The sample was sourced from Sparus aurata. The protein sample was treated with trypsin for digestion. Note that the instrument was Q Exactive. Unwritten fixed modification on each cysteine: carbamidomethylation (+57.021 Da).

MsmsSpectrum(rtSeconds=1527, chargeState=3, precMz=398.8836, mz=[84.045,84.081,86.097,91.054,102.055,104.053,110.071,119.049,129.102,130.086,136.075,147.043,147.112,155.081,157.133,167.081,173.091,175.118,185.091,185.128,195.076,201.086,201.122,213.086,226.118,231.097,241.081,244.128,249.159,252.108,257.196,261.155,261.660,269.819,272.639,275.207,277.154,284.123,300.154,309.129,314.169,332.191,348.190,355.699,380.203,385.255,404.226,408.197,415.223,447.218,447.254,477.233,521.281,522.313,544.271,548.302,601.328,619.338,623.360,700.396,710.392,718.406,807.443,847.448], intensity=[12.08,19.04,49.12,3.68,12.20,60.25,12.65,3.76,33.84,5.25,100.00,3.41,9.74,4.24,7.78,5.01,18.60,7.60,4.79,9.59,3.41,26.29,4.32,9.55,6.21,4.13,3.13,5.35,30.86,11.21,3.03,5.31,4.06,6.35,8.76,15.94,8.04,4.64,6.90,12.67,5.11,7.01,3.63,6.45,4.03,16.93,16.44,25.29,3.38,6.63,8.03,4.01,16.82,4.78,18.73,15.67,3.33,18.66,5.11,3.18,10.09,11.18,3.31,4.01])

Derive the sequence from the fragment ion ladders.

A precursor at m/z 398.8836 with charge 3+ means a neutral mass of 1193.629 Da.

We read the y series from the C-terminus, starting from water plus a proton (19.018):
y1 147.112: +128.094 = K
y2 275.207: +128.095 = K
y4 447.254: +172.047 = perhaps D + G (order unknown)
y5 548.302: +101.048 = T
y6 619.338: +71.036 = A
y7 718.406: +99.068 = V
y8 847.448: +129.042 = E
MH+ exceeds the last y ion by 347.19, corresponding to a gap, left open

Series: b; read from: N-terminus; start: a proton (1.007):
b2 277.154: +276.147 = perhaps L/I + Y (order unknown)
b3 348.190: +71.036 = A
b4 477.233: +129.043 = E

Result: {276.147}AEVAT{172.047}KK, incomplete where a mass is shown.

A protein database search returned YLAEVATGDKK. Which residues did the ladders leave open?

YL accounts for the 276.147 gap (calc. 276.147).
GD accounts for the 172.047 gap (calc. 172.048).
Its calculated mass is 1193.629 Da, and the precursor gives 1193.629.

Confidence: 99%
Annotated peaks:
84.045,E-18 immonium
84.081,K-17 immonium
86.097,L/I immonium
102.055,E immonium
129.102,y1-18
130.086,y1-17
136.075,Y immonium
147.112,y1
249.159,a2
257.196,y2-18
275.207,y2
277.154,b2
300.154,internal AEV
314.169,internal LAE
348.190,b3
415.223,y8-18^2
447.254,y4
477.233,b4
548.302,y5
601.328,y6-18
619.338,y6
700.396,y7-18
718.406,y7
847.448,y8
Another precursor seems to contribute: EEMPSTHPIR (3+), giving y1 175.118, y3 385.255, y4 522.313, y5 623.360, y6 710.392, y7 807.443